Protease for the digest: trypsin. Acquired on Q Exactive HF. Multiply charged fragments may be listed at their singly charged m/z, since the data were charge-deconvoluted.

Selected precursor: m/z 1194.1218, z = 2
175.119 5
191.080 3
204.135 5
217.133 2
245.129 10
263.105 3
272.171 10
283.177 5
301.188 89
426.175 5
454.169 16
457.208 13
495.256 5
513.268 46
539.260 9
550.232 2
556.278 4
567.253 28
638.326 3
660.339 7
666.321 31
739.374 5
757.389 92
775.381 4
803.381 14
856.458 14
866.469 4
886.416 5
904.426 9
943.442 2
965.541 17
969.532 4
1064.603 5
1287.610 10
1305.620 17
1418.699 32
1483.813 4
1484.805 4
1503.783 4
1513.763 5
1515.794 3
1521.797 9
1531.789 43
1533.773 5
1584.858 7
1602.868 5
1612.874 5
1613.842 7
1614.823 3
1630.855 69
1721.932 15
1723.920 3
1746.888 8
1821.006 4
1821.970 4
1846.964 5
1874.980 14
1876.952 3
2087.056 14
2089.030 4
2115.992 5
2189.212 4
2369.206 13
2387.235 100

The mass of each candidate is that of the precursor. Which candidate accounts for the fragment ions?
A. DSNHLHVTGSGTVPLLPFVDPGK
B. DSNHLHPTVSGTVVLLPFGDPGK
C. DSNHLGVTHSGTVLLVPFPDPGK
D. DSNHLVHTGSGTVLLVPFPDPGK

Option D. Matched b and y ion counts: 11 for A, 6 for B, 16 for C and 21 for D.

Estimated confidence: secure
Identified fragments: 204.135 = y(2), 217.133 = int. PF-CO, 245.129 = int. PF, 283.177 = y(3)-H2O, 301.188 = y(3), 426.175 = a(4), 454.169 = b(4), 457.208 = int. PFPD, 495.256 = y(5)-H2O, 513.268 = y(5), 539.260 = a(5), 550.232 = b(5)-NH3, 567.253 = b(5), 638.326 = a(6), 660.339 = y(6), 666.321 = b(6), 739.374 = y(7)-H2O, 757.389 = y(7), 775.381 = a(7), 803.381 = b(7), 856.458 = y(8), 886.416 = b(8)-H2O, 904.426 = b(8), 943.442 = b(9)-H2O, 1287.610 = b(13)-H2O, 1305.620 = b(13), 1418.699 = b(14), 1483.813 = y(15), 1484.805 = y(15)+i, 1531.789 = b(15), 1584.858 = y(16), 1602.868 = a(16), 1613.842 = b(16)-NH3, 1630.855 = b(16), 1721.932 = y(17), 1821.006 = y(18), 1874.980 = b(18), 2087.056 = b(20), 2387.235 = parent